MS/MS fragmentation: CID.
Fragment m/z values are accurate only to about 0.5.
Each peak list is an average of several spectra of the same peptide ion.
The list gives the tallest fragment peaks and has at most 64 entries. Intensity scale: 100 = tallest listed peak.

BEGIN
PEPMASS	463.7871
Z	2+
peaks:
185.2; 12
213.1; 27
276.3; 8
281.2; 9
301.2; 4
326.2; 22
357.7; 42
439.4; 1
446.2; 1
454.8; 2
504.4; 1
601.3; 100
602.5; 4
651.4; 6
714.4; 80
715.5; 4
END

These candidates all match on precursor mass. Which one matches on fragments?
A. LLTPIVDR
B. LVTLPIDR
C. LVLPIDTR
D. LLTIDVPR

It is C, LVLPIDTR.

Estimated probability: 99%
Ions assigned:
601.3 y5
714.4 y6
357.7 y6^2
213.1 b2
326.2 b3
185.2 a2
276.3 y2
651.4 b6
715.5 y6 iso1
301.2 y5^2